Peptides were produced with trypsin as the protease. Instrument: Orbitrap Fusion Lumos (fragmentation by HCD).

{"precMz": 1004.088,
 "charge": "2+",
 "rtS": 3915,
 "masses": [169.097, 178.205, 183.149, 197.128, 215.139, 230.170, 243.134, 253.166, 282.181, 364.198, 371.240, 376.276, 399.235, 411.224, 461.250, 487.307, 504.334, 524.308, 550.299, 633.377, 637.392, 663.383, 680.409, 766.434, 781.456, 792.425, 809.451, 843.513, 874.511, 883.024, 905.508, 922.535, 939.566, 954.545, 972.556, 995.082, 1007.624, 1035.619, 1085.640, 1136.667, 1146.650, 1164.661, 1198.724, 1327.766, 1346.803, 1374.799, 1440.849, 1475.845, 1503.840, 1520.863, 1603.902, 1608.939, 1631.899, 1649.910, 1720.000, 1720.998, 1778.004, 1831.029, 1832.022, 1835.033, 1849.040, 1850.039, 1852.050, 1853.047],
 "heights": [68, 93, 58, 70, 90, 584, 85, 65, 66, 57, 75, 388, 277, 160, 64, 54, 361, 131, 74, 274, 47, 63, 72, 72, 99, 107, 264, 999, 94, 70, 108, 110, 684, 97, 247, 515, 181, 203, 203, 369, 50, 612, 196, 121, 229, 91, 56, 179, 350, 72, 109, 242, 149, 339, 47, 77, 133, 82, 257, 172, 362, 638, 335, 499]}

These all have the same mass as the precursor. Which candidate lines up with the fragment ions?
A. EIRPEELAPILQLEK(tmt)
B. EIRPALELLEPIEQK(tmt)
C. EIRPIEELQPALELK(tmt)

EIRPALELLEPIEQK(tmt), choice B. b and y ion matches: 7 for A, 22 for B and 7 for C.

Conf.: 99%
What each peak is: int(PA) at 169.10 | a2 at 215.14 | tag ion at 230.17 | b2 at 243.13 | int(PAL) at 282.18 | a3 at 371.24 | y1 at 376.28 | b3 at 399.24 | int(PALE) at 411.22 | y2-NH3 at 487.31 | y2 at 504.33 | int(PALEL) at 524.31 | b5-NH3 at 550.30 | y3 at 633.38 | int(PALELL) at 637.39 | b6-NH3 at 663.38 | b6 at 680.41 | a7 at 781.46 | b7-NH3 at 792.43 | b7 at 809.45 | y5 at 843.51 | y13-NH3(2+) at 874.51 | y13(2+) at 883.02 | b8-NH3 at 905.51 | b8 at 922.54 | y14(2+) at 939.57 | y6-H2O at 954.55 | y6 at 972.56 | prec-H2O(2+) at 995.08 | a9 at 1007.62 | b9 at 1035.62 | y7 at 1085.64 | a10 at 1136.67 | b10-H2O at 1146.65 | b10 at 1164.66 | y8 at 1198.72 | y9 at 1327.77 | a12 at 1346.80 | b12 at 1374.80 | y10 at 1440.85 | a13 at 1475.85 | b13 at 1503.84 | a14 at 1603.90 | y12 at 1608.94 | b14 at 1631.90